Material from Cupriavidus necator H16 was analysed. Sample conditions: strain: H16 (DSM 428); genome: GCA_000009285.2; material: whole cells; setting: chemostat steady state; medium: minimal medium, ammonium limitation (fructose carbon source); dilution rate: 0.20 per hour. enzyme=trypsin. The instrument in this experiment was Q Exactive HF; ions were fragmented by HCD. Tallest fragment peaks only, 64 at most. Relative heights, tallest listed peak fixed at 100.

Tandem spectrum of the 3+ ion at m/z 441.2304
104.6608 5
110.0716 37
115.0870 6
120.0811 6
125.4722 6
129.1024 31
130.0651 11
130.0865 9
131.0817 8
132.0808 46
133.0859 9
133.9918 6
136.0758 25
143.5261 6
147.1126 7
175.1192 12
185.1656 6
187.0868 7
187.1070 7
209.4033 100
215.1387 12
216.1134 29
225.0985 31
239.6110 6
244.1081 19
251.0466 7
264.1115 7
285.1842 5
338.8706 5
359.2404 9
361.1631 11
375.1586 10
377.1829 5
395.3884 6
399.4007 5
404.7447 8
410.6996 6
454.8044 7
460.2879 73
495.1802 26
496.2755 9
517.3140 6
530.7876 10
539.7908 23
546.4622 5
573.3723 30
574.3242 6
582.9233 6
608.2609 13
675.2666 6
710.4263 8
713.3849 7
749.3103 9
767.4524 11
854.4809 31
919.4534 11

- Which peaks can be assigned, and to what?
  * 175.1192 = y1
* 359.2404 = y3
* 460.2879 = y4
* 573.3723 = y5
* 710.4263 = y6
* 767.4524 = y7
* 854.4809 = y8
* 496.2755 = y9^2
* 539.7908 = y10^2
* 244.1081 = b2
* 749.3103 = b7
* 375.1586 = b7^2
* 530.7876 = y10-18^2
* 216.1134 = a2
* 110.0716 = imm(H)

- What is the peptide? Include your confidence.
  GWSHSGHITLAR
Probability correct: 99%
Alternatives: n/a

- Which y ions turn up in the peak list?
  y1, y3, y4, y5, y6, y7, y8, y9 and y10.

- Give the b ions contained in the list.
  b2 and b7.

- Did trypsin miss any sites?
  No missed cleavages.

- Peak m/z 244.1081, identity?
  What appears at m/z 244.1081 is b2, namely the first 2 residues (GW), charge 1+.